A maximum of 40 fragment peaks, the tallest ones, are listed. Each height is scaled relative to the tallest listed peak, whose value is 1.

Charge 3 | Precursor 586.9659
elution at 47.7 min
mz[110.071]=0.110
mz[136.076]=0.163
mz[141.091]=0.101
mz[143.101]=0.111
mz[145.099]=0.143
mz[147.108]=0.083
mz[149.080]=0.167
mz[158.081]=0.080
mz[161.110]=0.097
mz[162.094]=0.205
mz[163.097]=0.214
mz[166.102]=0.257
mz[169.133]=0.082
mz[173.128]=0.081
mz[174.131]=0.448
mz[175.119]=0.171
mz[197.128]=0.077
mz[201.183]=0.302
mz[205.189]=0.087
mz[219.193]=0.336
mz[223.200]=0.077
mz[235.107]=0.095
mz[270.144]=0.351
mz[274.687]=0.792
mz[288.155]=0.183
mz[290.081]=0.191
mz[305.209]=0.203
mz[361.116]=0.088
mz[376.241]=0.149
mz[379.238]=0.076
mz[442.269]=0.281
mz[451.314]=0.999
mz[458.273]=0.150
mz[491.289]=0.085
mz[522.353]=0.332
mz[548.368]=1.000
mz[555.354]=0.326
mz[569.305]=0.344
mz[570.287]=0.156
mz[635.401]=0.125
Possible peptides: {"SSLIC[+58.0055]QATDFSPK[+304.2054]": "about even, 60%"}
Fragment ions:
270.144	b3-H2O
274.687	y2++
288.155	b3
305.209	whole tag
361.116	internal C[+58.0055]QA
451.314	y1
548.368	y2
635.401	y3

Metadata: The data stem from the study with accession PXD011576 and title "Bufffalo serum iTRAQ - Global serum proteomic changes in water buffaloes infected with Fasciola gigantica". Biological source: Bos taurus. Serum depleted of abundant proteins (ProteoMiner), trypsin digested, iTRAQ 8-plex labelled, pooled, high-pH reversed-phase fractionated; nanoLC C18 on Orbitrap Fusion Lumos, positive DDA. Recorded for this sample: material: serum; extract: abundant protein depletion (ProteoMiner), tryptic peptides. The digest was prepared with trypsin. Fragmented by HCD.